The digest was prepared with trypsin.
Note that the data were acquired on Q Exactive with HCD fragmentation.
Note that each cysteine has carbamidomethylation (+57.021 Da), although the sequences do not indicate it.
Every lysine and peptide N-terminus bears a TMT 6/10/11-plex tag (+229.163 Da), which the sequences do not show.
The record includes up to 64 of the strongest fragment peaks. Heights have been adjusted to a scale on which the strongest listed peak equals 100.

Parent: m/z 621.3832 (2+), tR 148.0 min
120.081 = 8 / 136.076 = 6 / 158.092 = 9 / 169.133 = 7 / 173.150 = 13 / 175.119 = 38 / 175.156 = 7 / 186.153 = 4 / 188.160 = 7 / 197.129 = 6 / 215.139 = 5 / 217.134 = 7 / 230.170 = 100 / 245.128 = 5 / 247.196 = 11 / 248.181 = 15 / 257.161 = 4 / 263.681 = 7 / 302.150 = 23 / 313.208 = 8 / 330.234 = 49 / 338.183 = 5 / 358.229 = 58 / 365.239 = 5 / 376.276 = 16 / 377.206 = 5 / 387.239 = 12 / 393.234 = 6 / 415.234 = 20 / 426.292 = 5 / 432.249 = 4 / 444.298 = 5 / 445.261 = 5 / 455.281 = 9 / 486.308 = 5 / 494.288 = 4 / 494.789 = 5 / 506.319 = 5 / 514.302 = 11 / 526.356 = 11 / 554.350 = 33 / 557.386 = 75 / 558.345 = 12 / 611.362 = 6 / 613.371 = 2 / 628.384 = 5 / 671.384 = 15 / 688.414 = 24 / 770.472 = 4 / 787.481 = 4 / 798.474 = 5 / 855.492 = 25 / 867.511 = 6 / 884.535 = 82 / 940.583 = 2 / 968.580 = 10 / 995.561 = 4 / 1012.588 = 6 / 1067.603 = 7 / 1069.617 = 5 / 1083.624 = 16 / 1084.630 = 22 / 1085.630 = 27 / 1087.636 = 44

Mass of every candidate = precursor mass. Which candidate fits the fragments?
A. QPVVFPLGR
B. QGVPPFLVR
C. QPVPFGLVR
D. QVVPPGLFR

Choose C, QPVPFGLVR. Matching b and y ions: 7 for A, 6 for B, 10 for C and 4 for D.

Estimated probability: 99%
Matched peaks: 175.119 is y1; 688.414 is y6; 787.481 is y7; 884.535 is y8; 358.229 is b1; 455.281 is b2; 554.350 is b3; 798.474 is b5; 855.492 is b6; 968.580 is b7; 158.092 is y1-NH3; 257.161 is y2-NH3; 671.384 is y6-NH3; 867.511 is y8-NH3; 330.234 is a1; 526.356 is a3; 770.472 is a5; 940.583 is a7; 169.133 is internal PV-CO; 197.129 is internal PV; 217.134 is internal PF-CO; 245.128 is internal PF; 302.150 is internal PFG; 415.234 is internal PFGL; 514.302 is internal PFGLV; 120.081 is F immonium; 230.170 is cleaved tag